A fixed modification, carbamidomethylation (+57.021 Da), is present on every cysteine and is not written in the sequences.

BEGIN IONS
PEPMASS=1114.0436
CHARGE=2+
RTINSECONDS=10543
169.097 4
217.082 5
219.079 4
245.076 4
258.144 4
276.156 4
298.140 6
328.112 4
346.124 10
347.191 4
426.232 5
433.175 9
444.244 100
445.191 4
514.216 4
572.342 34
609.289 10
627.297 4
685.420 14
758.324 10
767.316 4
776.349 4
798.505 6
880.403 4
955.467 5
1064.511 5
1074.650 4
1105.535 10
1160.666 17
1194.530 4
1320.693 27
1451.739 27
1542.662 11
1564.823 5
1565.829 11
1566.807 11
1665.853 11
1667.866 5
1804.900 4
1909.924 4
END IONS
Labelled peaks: 276.156: y2 | 347.191: y3 | 444.244: y4 | 572.342: y5 | 685.420: y6 | 798.505: y7 | 1160.666: y10 | 1320.693: y11 | 1451.739: y12 | 1564.823: y13 | 1665.853: y14 | 1909.924: y16 | 955.467: y16^2+ | 219.079: b2 | 433.175: b4 | 776.349: b7 | 1542.662: b13 | 258.144: y2-18 | 426.232: y4-18 | 1105.535: precursor-17^2+ | 169.097: internal PA | 217.082: internal DE-28 | 245.076: internal DE | 298.140: internal PAE | 328.112: internal DET-18 | 346.124: internal DET | 445.191: internal VDET
Proposed sequence: MSVDETLMCSFQILKPAEK
Reliability: confident, 99%
PTMs: only the fixed ones; Calculated monoisotopic mass: 2226.0734 Da; Precursor error: -0.4 ppm; Intensity explained: 81%; Protein: Serine/threonine-protein phosphatase PP1-gamma catalytic subunit (PPP1CC, P36873); Residues: 283-301; Organism: Homo sapiens; Measured neutral mass: 2226.073 Da; Order not shown by the fragments: M1-S2, S10-Q12, E18-K19

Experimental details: The origin of the sample is Homo sapiens. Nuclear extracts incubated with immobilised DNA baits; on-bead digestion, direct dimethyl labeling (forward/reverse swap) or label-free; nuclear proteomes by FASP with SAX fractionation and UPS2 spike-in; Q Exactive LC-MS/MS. The fragmentation method was HCD.